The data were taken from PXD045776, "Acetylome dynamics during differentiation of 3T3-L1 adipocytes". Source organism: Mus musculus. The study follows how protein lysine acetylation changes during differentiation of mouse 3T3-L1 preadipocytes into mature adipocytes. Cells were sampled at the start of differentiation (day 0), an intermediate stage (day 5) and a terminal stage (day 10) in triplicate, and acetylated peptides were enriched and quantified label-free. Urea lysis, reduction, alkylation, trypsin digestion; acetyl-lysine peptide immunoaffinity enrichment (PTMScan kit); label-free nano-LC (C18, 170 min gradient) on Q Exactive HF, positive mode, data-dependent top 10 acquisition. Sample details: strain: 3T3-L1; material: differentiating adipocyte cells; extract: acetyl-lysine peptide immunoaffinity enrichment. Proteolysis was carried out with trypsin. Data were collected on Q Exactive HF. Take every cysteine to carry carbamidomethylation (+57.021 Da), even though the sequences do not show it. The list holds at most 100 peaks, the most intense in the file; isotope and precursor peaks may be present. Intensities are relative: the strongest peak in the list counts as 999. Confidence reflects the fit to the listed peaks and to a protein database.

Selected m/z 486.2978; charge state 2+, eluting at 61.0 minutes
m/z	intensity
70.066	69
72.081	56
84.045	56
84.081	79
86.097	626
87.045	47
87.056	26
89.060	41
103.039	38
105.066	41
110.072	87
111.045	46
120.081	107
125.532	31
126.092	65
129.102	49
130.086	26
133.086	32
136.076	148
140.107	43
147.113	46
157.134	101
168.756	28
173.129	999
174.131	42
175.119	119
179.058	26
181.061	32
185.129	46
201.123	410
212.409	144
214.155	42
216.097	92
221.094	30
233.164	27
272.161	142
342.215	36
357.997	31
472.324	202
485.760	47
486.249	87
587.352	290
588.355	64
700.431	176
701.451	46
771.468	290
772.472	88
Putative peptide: SLALDLK[Propionyl]R
Probability: 90%
Modifications: propionylation on K7 | Elemental formula: C43H78N12O13 | Precursor mass error: -0.1 ppm | Intensity explained: 67% | Bonds covered: 5 of 7 | Species: Mus musculus | Order not shown by the fragments: S1-L2, L6-K7
Peak assignments: 173.129 [a2]; 86.097 [L/I immonium]; 201.123 [b2]; 587.352 [y4]; 771.468 [y6]; 472.324 [y3]; 700.431 [y5]; 272.161 [b3]; 175.119 [y1]; 157.134 [internal-LA-CO]; 772.472 [y6 iso1]; 588.355 [y4 iso1]; 185.129 [internal-LA]; 174.131 [a2 iso1]; 342.215 [y2-NH3]